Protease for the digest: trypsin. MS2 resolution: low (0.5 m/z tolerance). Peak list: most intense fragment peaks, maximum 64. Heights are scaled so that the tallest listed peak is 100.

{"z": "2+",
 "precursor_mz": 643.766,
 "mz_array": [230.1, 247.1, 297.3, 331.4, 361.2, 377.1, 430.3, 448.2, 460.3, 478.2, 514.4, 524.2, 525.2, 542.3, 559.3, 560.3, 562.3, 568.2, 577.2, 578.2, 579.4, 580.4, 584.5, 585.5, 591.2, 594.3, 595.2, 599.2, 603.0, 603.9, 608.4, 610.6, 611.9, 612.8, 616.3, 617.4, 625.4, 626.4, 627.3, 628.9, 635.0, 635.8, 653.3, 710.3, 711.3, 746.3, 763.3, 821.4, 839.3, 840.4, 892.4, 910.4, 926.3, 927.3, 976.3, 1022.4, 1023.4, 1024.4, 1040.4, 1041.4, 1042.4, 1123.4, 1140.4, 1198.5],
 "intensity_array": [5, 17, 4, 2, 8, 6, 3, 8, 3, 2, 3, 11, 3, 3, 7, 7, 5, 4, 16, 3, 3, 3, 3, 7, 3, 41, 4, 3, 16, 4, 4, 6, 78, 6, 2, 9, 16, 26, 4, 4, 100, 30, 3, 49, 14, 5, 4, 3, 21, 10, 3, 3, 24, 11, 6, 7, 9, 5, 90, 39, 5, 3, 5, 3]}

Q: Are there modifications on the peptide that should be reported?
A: Yes. Mods: oxidation on M2 and oxidation on M8.

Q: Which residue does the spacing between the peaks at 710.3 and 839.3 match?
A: That is a gap of 129.0, so it matches glutamate (E) (residue mass 129.0).

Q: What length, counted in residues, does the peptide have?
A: The peptide is 11 residues long.

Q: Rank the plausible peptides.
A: VM(ox)NSEGEM(ox)TEK [secure, 99%]

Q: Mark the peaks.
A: 247.1 is b2, 361.2 is b3, 377.1 is y3, 430.3 is b4-H2O, 448.2 is b4, 524.2 is y4, 525.2 is y4 iso1, 559.3 is b5-H2O, 577.2 is b5, 578.2 is b5 iso1, 594.3 is y10++, 616.3 is b6-H2O, 635.0 is precursor-H2O++, 653.3 is y5, 710.3 is y6, 711.3 is y6 iso1, 746.3 is b7-NH3, 763.3 is b7, 839.3 is y7, 840.4 is y7 iso1, 892.4 is b8-H2O, 910.4 is b8, 926.3 is y8, 927.3 is y8 iso1, 1022.4 is y9-H2O, 1023.4 is y9-NH3, 1024.4 is y9-NH3 iso1, 1040.4 is y9, 1041.4 is y9 iso1, 1123.4 is b10-NH3, 1140.4 is b10

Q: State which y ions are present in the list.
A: y3, y4, y5, y6, y7, y8, y9 and y10.

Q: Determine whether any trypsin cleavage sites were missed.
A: The peptide contains none.